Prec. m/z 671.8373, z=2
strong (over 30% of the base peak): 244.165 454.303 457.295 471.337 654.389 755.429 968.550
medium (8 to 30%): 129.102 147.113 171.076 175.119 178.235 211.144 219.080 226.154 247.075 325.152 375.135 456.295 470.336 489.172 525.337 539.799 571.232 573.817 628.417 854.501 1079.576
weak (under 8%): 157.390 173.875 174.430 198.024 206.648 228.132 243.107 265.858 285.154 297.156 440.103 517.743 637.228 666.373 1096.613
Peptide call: N[+0.9840]MQNVTEAPIPK - very high
Theoretical neutral mass: 1341.6599 Da
Precursor error: +0.1 ppm
Measured neutral mass: 1341.660 Da
Peak assignments: y2 244.165 | y7 755.429 | y6 654.389 | y4 454.303 | y9 968.550 | y5 525.337 | y1 147.113 | y8 854.501 | a2 219.080 | y1-H2O 129.102 | int(PI) 211.144 | b2 247.075 | y10-H2O 2+ 539.799 | b3 375.135 | y10-NH3 1079.576 | y2-H2O 226.154 | b4 489.172 | y10 1096.613 | int(QN) 243.107

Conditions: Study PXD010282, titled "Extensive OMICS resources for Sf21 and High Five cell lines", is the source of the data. The study covers Spodoptera frugiperda and Trichoplusia ni. Enzyme used for proteolysis: trypsin. These are deconvoluted peaks, so an ion of higher charge, the precursor included, can appear at its 1+ m/z.